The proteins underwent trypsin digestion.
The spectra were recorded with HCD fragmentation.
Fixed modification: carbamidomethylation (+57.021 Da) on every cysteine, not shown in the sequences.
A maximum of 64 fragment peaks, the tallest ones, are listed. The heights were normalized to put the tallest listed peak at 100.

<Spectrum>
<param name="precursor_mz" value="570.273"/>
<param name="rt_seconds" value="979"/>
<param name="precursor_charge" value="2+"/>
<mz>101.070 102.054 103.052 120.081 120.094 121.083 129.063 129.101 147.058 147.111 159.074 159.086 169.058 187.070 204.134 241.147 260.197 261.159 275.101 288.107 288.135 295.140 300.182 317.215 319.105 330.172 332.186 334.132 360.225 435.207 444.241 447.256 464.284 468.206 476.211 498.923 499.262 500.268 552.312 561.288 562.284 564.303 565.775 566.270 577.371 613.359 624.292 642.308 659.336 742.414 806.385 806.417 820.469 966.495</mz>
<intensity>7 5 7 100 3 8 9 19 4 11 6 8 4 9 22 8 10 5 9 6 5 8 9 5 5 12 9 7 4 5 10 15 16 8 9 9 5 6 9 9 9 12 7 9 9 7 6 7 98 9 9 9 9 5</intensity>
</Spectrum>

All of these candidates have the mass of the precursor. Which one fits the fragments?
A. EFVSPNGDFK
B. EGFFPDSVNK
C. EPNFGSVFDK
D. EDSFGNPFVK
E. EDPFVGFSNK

EGFFPDSVNK, listed as B.

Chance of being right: 0.99
Peak annotations: 147.111 = y1 +K | 261.159 = y2 +N | 360.225 = y3 +V | 447.256 = y4 +S | 562.284 = y5 +D | 659.336 = y6 +P | 330.172 = y6++ | 187.070 = b2 +EG | 129.101 = y1-H2O | 642.308 = y6-NH3 | 169.058 = b2-H2O | 102.054 = a1 | 159.074 = a2 | 120.081 = F immonium | 121.083 = F immonium isotope
Likely also present: KELELQM[+15.9949]GNALFIGK (3+), giving 204.134 = y2 | 464.284 = y4 | 500.268 = b4 | 577.371 = y5 | 613.359 = b5